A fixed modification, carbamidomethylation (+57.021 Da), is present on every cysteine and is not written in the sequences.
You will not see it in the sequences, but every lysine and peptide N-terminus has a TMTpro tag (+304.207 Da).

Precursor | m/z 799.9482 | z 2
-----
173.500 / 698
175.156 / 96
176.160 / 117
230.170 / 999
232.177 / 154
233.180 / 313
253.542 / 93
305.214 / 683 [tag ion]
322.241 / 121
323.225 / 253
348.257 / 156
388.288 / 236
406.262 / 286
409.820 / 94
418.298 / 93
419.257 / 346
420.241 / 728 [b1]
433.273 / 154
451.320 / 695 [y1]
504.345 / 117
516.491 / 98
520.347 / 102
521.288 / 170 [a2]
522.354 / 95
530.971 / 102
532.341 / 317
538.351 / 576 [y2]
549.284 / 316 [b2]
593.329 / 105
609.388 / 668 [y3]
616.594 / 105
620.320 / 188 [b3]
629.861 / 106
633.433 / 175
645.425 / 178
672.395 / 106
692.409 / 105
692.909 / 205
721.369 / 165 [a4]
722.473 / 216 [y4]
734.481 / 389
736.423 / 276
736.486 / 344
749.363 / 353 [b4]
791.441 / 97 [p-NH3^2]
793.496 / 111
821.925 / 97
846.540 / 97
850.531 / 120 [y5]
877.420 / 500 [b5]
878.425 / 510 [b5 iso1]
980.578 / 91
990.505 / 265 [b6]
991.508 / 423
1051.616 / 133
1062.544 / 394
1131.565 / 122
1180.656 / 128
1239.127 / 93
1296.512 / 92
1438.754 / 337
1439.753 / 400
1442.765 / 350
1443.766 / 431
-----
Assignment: DEAEQLASK [0.99]
PTMs: only the fixed ones
Elemental formula: C56[13C]14H117N13[15N]4O24
Error: +0.6 ppm
Share of listed intensity explained: 37%
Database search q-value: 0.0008
Observed mass: 1597.882 Da
Order taken from the database: none

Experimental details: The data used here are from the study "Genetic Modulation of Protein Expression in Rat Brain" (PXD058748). Sample from Rattus norvegicus. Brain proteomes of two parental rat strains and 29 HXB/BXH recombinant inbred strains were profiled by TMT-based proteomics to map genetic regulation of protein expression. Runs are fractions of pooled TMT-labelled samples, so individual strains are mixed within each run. Sample details: material: whole brain. The peptides result from digestion with trypsin. Fragment spectra were generated by HCD and measured on Orbitrap Fusion.